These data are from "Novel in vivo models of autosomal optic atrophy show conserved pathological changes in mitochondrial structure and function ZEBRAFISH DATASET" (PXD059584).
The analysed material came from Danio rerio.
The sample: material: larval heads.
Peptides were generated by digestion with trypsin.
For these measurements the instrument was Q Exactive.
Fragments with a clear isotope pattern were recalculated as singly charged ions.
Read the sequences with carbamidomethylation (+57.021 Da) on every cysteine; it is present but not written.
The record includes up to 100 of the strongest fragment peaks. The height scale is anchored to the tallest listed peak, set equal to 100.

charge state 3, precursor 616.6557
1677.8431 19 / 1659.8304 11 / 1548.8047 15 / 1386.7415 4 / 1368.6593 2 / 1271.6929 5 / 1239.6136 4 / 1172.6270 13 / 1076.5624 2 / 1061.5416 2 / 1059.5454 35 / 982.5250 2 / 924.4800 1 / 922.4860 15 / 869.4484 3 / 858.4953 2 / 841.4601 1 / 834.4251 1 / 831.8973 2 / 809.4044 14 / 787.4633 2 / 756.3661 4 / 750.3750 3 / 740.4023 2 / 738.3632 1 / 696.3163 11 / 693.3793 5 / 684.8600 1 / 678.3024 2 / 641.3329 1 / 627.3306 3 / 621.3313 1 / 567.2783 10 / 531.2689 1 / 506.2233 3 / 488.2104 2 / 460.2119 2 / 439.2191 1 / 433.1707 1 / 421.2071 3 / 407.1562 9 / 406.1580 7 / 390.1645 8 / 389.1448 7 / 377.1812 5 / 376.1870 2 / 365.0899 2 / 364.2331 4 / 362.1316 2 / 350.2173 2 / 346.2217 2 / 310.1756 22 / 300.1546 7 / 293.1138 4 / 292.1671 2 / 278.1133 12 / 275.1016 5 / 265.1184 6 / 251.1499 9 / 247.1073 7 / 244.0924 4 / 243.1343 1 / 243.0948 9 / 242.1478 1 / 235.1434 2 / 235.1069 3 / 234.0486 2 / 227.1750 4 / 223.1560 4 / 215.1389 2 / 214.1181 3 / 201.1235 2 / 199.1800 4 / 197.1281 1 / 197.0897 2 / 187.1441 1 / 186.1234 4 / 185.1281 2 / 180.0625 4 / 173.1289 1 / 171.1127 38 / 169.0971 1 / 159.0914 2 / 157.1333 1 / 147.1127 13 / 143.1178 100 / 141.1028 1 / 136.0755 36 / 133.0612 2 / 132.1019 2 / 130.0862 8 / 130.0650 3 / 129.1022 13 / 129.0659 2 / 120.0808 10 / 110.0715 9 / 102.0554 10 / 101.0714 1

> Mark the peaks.
y(1)	147.1127
y(2)	310.1756
y(3)	439.2191
y(5)	567.2783
y(6)	696.3163
y(7)	809.4044
y(8)	922.4860
y(9)	1059.5454
y(10)	1172.6270
y(11)	1271.6929
y(12)++	693.3793
y(13)	1548.8047
y(14)	1677.8431
b(2)	171.1127
b(3)	300.1546
y(1)-H2O	129.1022
y(1)-NH3	130.0862
y(2)-H2O	292.1671
y(3)-H2O	421.2071
y(6)-H2O	678.3024
y(12)-NH3++	684.8600
y(14)-H2O	1659.8304
a(2)	143.1178
prec++	924.4800
internal-GA-CO	101.0714
internal-GA	129.0659
internal-NV-CO	186.1234
internal-LI-CO	199.1800
internal-NV	214.1181
internal-LE-CO	215.1389
internal-LH-CO	223.1560
internal-LI	227.1750
internal-LE	243.1343
internal-LH	251.1499
internal-EY-CO	265.1184
internal-EY-H2O	275.1016
internal-YN	278.1133
internal-EY	293.1138
internal-VLH	350.2173
internal-LHL	364.2331
internal-YNV	377.1812
internal-EYN-H2O	389.1448
internal-EYN	407.1562
internal-EYNV	506.2233
Imm-E	102.0554
Imm-H	110.0715
Imm-Y	136.0755

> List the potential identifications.
* GLEYNVLHLIEGAEYK: confident

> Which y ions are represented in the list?
y1, y2, y3, y5, y6, y7, y8, y9, y10, y11, y12, y13 and y14.